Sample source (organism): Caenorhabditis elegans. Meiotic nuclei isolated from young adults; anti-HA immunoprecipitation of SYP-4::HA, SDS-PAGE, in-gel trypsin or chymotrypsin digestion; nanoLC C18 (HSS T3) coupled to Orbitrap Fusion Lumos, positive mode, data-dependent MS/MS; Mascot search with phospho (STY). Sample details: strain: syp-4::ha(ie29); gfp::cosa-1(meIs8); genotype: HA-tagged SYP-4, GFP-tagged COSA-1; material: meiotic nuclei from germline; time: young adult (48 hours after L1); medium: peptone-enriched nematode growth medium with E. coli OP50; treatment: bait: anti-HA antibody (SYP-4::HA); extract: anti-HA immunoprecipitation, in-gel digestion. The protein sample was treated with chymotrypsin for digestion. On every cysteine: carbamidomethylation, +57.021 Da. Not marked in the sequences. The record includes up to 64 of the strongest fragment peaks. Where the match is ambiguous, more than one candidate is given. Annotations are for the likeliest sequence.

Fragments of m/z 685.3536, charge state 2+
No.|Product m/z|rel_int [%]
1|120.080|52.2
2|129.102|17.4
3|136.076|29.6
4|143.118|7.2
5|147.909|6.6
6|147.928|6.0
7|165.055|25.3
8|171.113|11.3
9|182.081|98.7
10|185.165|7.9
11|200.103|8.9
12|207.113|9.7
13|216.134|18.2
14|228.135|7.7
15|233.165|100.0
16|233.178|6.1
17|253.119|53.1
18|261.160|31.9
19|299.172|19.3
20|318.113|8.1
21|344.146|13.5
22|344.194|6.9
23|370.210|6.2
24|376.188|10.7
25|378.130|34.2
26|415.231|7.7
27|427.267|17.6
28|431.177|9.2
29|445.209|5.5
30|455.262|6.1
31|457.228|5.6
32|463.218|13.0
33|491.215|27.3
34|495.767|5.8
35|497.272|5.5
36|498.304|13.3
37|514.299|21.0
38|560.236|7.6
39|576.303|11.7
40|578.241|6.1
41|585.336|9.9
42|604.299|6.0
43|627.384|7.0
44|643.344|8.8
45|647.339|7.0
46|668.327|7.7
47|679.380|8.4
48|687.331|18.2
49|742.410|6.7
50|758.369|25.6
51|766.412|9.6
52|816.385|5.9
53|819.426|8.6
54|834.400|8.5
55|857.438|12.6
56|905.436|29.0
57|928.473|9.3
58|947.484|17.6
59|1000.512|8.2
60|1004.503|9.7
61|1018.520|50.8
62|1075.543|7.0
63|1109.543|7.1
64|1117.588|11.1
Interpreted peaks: 182.081 y1 +Y | 253.119 y2 +A | 679.380 y6 | 766.412 y7 +S | 1109.543 y10 +DDL | 261.160 b2 +IF | 376.188 b3 +D | 491.215 b4 +D | 604.299 b5 +L | 819.426 b7 +SK | 947.484 b8 +Q | 1018.520 b9 +A | 1117.588 b10 +V | 1000.512 b9-H2O | 233.165 a2 | 463.218 a4 | 576.303 a5 | 143.118 internal AV-CO | 171.113 internal AV | 200.103 internal QA | 216.134 internal SK | 299.172 internal QAV | 344.146 internal DDL | 344.194 internal SKQ | 370.210 internal QAVA | 378.130 internal FDD | 415.231 internal SKQA | 427.267 internal KQAV | 431.177 internal DDLS | 120.080 imm(F) | 136.076 imm(Y)
Best candidate: IFDDLSKQAVAY (0.99)
Modified residues: none; Theoretical neutral mass: 1368.6925 Da; Matched intensity: 68%; Backbone bonds with an ion: 10 of 11; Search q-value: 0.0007; Protein's organism: Caenorhabditis elegans; Measured neutral mass: 1368.693 Da; Peptide ends: one end was not made by the enzyme; Residues whose order the peaks leave open: I1-F2